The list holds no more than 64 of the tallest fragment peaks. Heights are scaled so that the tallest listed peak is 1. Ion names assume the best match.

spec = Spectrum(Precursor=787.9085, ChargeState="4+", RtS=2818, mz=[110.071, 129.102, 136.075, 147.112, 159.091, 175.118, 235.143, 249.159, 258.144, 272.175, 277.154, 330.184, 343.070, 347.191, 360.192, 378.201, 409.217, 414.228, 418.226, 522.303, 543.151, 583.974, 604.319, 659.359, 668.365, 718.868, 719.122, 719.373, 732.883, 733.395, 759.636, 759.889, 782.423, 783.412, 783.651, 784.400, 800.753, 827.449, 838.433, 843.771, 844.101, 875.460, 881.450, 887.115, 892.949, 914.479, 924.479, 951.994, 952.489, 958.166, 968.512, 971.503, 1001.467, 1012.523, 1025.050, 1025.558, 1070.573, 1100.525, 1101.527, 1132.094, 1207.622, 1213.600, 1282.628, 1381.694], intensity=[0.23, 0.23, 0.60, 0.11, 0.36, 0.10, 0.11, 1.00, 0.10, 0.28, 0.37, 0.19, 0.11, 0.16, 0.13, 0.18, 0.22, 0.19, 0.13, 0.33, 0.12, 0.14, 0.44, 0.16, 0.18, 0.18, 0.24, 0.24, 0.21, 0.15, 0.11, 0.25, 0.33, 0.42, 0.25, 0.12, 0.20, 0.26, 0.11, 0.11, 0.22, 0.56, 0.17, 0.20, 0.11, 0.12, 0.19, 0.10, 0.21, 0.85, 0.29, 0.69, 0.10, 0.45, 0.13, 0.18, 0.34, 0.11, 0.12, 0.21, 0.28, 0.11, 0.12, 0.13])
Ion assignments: a2 249.159, y25³⁺ 958.166, y9 971.503, imm. Y 136.075, y15²⁺ 875.460, y26³⁺ 1012.523, y11²⁺ 604.319, parent-H2O⁴⁺ 783.412, b2 277.154, imm. W 159.091, y10 1070.573, y14²⁺ 782.423, y4 522.303, y17²⁺ 968.512, y11 1207.622, y7 827.449, y26⁴⁺ iso1 759.889, parent-NH3⁴⁺ 783.651, y25⁴⁺ iso1 719.122, y25⁴⁺ iso2 719.373, imm. H 110.071, y22³⁺ iso1 844.101, y3 409.217, y13²⁺ 732.883, y20²⁺ 1132.094, y21³⁺ 800.753, y5²⁺ 330.184, y24³⁺ 924.479, y7²⁺ 414.228, y18²⁺ iso1 1025.558, y12²⁺ 668.365, b3 378.201, y25⁴⁺ 718.868, y5 659.359, y15³⁺ 583.974, b3-H2O 360.192, y18²⁺ 1025.050, b12-H2O 1381.694, b13-H2O²⁺ 784.400, y8 914.479, b11-H2O 1282.628, b9 iso1 1101.527, b9 1100.525, y26⁴⁺ 759.636, y22³⁺ 843.771, b10 1213.600, internal EK 258.144, b8 1001.467, y1 175.118
Interpretation: IYTLEEHDVLSVWVEKHVGSPAHLAYR (99%)
PTMs: none
Formula: C145H218N38O41
Theoretical neutral mass: 3147.6142 Da
Matched intensity: 85%
Backbone bonds with an ion: 22 of 26
Protein match: Acetyl-coenzyme A thioesterase (ACOT12, Q8WYK0)
Species: Homo sapiens
Observed mass: 3147.605 Da
Order not shown by the fragments: L4-E5, S11-V12, P21-A22, A25-Y26

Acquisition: Biological source: Homo sapiens. The digesting enzyme was trypsin. Fragmentation was carried out by HCD.